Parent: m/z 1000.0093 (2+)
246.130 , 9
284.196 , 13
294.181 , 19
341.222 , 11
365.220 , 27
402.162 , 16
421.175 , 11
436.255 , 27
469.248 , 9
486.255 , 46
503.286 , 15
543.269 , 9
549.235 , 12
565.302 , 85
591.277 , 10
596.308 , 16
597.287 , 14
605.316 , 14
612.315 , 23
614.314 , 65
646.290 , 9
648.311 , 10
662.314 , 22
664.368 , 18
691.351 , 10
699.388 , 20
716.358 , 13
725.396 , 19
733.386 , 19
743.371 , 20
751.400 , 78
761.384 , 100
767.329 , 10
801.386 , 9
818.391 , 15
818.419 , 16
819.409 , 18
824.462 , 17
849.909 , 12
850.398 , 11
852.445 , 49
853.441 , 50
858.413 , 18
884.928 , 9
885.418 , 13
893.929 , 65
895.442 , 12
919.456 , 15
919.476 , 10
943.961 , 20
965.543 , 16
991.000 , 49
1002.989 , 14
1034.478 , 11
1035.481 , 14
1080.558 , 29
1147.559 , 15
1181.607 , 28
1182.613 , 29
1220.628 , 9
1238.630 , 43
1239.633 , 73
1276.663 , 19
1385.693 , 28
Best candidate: LVASDQFGTDLTSVEAAFK (confidence 0.99)
Elemental formula: C89H139N21O31
Precursor mass error: +4.7 ppm
Share of listed intensity explained: 70%
Bonds covered: 15 of 18
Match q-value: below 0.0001
Neutral mass: 1998.004 Da
Residues the ladder does not order: L1-V2, S4-D5, F18-K19
What each peak is: b3 (284.196) | y2 (294.181) | y3 (365.220) | internal ASDQ (402.162) | internal FGTD (421.175) | y4 (436.255) | b5 (486.255) | y5 (565.302) | b6-H2O (596.308) | b6-NH3 (597.287) | b6 (614.314) | y6 (664.368) | y7-H2O (733.386) | b7-H2O (743.371) | y7 (751.400) | b7 (761.384) | b8-NH3 (801.386) | y16-NH3^2 (849.909) | y8 (852.445) | y8 13C (853.441) | y16^2 (858.413) | y17-H2O^2 (884.928) | y17-NH3^2 (885.418) | y17^2 (893.929) | b9 (919.456) | y9 (965.543) | parent-H2O^2 (991.000) | b10 (1034.478) | y10 (1080.558) | b11 (1147.559) | y11 (1181.607) | y11 13C (1182.613) | y12-H2O (1220.628) | y12 (1238.630) | y13 (1385.693)

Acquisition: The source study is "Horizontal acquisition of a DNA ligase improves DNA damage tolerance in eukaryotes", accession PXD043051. The sample analysed here came from Adineta vaga. The digesting enzyme was trypsin. Tandem mass spectra were obtained on timsTOF Pro.